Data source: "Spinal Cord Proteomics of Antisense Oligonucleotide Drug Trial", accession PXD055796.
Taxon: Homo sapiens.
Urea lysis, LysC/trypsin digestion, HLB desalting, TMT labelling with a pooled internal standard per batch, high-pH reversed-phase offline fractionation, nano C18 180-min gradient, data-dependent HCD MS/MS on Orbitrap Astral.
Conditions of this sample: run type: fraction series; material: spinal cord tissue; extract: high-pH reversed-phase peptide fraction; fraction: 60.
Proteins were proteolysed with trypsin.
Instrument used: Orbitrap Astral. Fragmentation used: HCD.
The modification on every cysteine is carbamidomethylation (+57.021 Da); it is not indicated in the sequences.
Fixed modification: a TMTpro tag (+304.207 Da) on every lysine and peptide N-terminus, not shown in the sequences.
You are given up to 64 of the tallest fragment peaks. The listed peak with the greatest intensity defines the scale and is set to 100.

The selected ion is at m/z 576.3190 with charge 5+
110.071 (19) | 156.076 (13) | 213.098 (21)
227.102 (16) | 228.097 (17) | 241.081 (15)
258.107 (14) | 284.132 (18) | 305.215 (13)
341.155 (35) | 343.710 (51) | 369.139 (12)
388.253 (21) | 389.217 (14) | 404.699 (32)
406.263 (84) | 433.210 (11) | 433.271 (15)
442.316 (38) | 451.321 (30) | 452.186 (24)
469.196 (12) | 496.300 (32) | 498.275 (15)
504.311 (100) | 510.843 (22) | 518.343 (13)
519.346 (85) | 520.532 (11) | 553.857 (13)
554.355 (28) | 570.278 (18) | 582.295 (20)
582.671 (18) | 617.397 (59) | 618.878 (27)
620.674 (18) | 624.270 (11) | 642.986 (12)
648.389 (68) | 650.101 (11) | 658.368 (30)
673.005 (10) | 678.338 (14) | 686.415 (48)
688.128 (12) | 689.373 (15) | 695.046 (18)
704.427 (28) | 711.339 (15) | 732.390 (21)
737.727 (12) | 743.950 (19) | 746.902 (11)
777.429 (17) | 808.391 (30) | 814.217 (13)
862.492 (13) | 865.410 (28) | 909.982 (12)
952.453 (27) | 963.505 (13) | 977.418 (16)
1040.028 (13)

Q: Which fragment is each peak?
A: 451.321 y1 +K, 442.316 y2^2+ +K, 510.843 y3^2+ +H, 554.355 y4^2+ +S, 618.878 y5^2+ +E, 743.950 y7^2+ +HL, 496.300 y7^3+, 620.674 y10^3+ +DEE, 658.368 y11^3+ +L, 406.263 b1 +T, 519.346 b2 +I, 648.389 b3 +E, 777.429 b4 +E, 110.071 Imm-H, 305.215 whole tag

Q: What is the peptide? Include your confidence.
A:
1. TIEEQLDEEHLESHKK (0.99)

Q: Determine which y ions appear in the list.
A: y1, y2, y3, y4, y5, y7, y10 and y11.